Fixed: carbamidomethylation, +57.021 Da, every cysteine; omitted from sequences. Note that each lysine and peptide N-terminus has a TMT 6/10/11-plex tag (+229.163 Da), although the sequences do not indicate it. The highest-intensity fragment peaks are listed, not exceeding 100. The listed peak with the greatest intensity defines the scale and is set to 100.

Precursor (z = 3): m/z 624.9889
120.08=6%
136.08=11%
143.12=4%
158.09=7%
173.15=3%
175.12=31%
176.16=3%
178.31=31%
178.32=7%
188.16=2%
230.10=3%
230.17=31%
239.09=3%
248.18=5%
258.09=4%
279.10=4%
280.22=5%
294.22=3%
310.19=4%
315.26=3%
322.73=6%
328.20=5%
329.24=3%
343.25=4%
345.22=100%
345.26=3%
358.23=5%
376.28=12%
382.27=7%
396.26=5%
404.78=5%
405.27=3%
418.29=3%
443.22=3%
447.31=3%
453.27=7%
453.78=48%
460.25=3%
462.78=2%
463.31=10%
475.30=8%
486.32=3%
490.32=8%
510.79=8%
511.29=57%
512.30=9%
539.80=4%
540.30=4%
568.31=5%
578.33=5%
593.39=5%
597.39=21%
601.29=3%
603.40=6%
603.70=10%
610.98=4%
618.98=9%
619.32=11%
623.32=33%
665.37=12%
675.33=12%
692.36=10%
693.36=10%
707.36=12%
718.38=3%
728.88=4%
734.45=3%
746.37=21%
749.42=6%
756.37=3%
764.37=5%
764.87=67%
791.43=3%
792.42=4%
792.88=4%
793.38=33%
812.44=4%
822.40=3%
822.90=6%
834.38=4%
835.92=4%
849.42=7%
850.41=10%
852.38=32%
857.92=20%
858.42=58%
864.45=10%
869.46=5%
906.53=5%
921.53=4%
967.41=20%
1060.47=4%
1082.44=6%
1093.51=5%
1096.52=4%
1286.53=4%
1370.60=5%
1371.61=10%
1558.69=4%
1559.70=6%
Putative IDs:
1) KGFDDGGDYDGIR (prob. 0.99)
Modified residues: only the fixed ones; Calculated monoisotopic mass: 1871.9419 Da; Precursor error: +1.6 ppm; Explained intensity: 52%; Cleavages seen: 12 of 12; Precursor neutral mass: 1871.945 Da; Peptide ends: one end was not made by the enzyme; Stretches of unproven order: none
Assignments: F immonium 120.08; Y immonium 136.08; y1-NH3 158.09; y1 175.12; cleaved tag 230.17; internal DY 279.10; b1^2 294.22; b2^2 322.73; y3-NH3 328.20; y3 345.22; b3^2 396.26; y4-NH3 443.22; b4^2 453.78; y4 460.25; b5^2 511.29; b6^2 539.80; b6^2 iso1 540.30; b7^2 568.31; parent-H2O^3 618.98; parent-H2O^3 iso1 619.32; y5 623.32; b9^2 707.36; b10^2 764.87; b11^2 793.38; y8-H2O 834.38; y8 852.38; y9 967.41; y10 1082.44; y12 1286.53

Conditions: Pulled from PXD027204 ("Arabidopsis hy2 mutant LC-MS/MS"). The sample analysed here came from Arabidopsis thaliana. Sample details: strain: Col-4; material: seedlings; genotype: wild type; medium: half-strength Murashige and Skoog, 1% sucrose, agar; fraction: 5. Digested with trypsin. Spectra were recorded on Orbitrap Fusion Lumos using HCD fragmentation.